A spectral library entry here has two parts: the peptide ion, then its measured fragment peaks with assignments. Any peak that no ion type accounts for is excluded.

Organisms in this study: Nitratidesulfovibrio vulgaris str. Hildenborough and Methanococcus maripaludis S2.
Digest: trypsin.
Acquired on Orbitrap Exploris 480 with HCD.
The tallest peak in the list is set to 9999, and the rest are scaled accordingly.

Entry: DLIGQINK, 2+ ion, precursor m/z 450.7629
129.103, 1416 "y_1-H2O";
130.087, 637 "y_1-NH3";
147.113, 1617 "y_1";
186.088, 1075 "int(GQ)";
201.124, 9999 "a_2";
229.119, 4296 "b_2";
244.131, 330 "y_2-NH3";
261.156, 1999 "y_2";
299.172, 1456 "int(IGQ)";
324.193, 749 "b_3-H2O";
336.708, 393 "y_6++";
342.205, 646 "b_3";
374.241, 1229 "y_3";
485.274, 277 "y_4-NH3";
502.300, 367 "y_4";
672.405, 5844 "y_6"
ID confidence: near certain

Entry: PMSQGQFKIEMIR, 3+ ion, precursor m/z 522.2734
101.071, 682 "Imm-Q";
120.081, 1135 "Imm-F";
175.120, 1350 "y_1";
201.106, 4909 "a_2";
216.099, 1255 "int(SQ)";
229.100, 1220 "b_2";
276.172, 616 "int(FK)";
316.134, 531 "b_3";
395.238, 617 "y_6++";
401.180, 550 "int(SQGQ)";
419.245, 1570 "y_3";
516.268, 594 "parent-H2O+++";
548.288, 4294 "y_4";
561.313, 2595 "y_9++";
616.336, 731 "y_10-H2O++";
616.830, 2033 "y_10-NH3++";
625.341, 1293 "y_10++";
629.275, 605 "b_6";
660.350, 867 "y_11-NH3++";
661.373, 6171 "y_5";
668.858, 9999 "y_11++";
725.377, 732 "y_12-H2O++";
725.865, 850 "y_12-NH3++";
734.378, 7060 "y_12++";
789.466, 3200 "y_6";
936.536, 2768 "y_7";
1064.600, 561 "y_8";
1121.620, 2450 "y_9"
ID confidence: near certain

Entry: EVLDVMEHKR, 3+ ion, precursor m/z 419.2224
102.055, 908 "a_1";
110.071, 986 "Imm-H";
175.119, 2546 "y_1";
187.108, 2585 "int(DV-CO)";
201.124, 3942 "a_2";
215.102, 831 "int(DV)";
229.119, 2340 "b_2";
303.215, 1025 "y_2";
328.187, 854 "int(VLD)";
350.682, 3989 "y_5++";
400.216, 5043 "y_6++";
440.274, 2790 "y_3";
457.730, 9999 "y_7++";
514.273, 5297 "y_8++";
569.319, 3806 "y_4";
700.357, 6337 "y_5";
799.427, 1503 "y_6";
914.455, 1649 "y_7"
ID confidence: near certain